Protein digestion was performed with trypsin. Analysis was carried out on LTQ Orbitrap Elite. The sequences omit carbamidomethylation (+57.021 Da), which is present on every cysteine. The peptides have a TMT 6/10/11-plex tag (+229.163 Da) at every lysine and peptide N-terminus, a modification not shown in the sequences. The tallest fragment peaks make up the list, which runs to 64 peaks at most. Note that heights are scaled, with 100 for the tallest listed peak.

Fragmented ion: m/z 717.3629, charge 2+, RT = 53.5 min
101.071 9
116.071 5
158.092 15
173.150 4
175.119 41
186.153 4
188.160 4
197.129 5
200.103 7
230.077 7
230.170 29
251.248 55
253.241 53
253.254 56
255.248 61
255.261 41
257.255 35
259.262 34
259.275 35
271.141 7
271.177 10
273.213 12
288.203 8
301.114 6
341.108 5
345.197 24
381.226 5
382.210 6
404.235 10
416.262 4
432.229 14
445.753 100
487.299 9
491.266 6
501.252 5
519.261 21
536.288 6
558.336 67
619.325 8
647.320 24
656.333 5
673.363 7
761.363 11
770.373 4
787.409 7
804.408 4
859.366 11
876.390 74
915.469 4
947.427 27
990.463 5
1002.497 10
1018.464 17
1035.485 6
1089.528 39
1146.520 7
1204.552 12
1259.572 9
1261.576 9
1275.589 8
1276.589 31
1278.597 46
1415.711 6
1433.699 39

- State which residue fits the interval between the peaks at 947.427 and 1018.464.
  Delta = 71.037; match: alanine (A) (residue mass 71.037).

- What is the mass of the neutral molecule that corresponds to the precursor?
  1432.711 Da, from (m/z − 1.00728) × 2.

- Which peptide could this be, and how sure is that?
  DSSQNDAAQIR
Certainty: confident, 99%

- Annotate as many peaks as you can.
  * 101.071 = Imm-Q
* 158.092 = y1-NH3
* 175.119 = y1
* 230.170 = whole tag
* 271.141 = internal AAQ
* 271.177 = y2-NH3
* 288.203 = y2
* 301.114 = internal NDA
* 345.197 = b1
* 404.235 = a2
* 416.262 = y3
* 432.229 = b2
* 487.299 = y4
* 491.266 = a3
* 501.252 = b3-H2O
* 519.261 = b3
* 558.336 = y5
* 619.325 = a4
* 647.320 = b4
* 656.333 = y6-NH3
* 673.363 = y6
* 761.363 = b5
* 770.373 = y7-NH3
* 787.409 = y7
* 859.366 = b6-NH3
* 876.390 = b6
* 915.469 = y8
* 947.427 = b7
* 990.463 = a8
* 1002.497 = y9
* 1018.464 = b8
* 1089.528 = y10
* 1146.520 = b9

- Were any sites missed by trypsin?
  No missed sites.

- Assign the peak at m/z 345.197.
  The signal at m/z 345.197 is annotated b1: the first residue (D), charge 1+.

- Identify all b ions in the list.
  b1, b2, b3, b4, b5, b6, b7, b8 and b9.

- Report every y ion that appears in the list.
  y1, y2, y3, y4, y5, y6, y7, y8, y9 and y10.